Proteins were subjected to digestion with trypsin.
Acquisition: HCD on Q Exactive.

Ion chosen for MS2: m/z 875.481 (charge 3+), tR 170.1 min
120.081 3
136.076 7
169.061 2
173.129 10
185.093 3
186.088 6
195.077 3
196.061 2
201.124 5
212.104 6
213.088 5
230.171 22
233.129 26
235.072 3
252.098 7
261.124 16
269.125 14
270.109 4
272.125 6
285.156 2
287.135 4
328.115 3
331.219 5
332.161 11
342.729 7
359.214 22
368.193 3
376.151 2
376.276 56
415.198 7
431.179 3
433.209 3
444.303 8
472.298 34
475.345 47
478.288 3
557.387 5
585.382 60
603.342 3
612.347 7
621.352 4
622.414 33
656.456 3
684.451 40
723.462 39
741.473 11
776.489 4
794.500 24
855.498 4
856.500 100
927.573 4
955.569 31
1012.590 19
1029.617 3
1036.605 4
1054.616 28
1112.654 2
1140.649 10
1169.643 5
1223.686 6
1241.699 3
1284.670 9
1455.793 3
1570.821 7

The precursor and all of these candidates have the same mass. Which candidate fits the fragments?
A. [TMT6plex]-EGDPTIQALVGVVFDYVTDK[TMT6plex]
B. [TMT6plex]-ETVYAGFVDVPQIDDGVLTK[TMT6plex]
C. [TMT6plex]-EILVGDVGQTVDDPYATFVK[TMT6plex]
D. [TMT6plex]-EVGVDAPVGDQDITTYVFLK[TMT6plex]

Answer: C
b and y ions matched: 2 for A, 2 for B, 20 for C and 2 for D.

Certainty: 0.99
Explained peaks:
376.276,y1
475.345,y2
622.414,y3
723.462,y4
794.500,y5
1054.616,y7
1169.643,y8
1284.670,y9
359.214,b1
472.298,b2
585.382,b3
684.451,b4
741.473,b5
856.500,b6
955.569,b7
1012.590,b8
1140.649,b9
1241.699,b10
1455.793,b12
1570.821,b13
776.489,y5-H2O
1036.605,y7-H2O
1223.686,b10-H2O
331.219,a1
444.303,a2
557.387,a3
656.456,a4
927.573,a7
1112.654,a9
173.129,int TV-CO
185.093,int DP-CO
186.088,int GQ
201.124,int TV
213.088,int DP
233.129,int PY-CO
261.124,int PY
269.125,int GQT-H2O
272.125,int VGD
285.156,int VGQ
287.135,int GQT
328.115,int DDP
332.161,int PYA
376.151,int DPY
431.179,int TVDD
433.209,int PYAT
120.081,immonium F
136.076,immonium Y
230.171,tag ion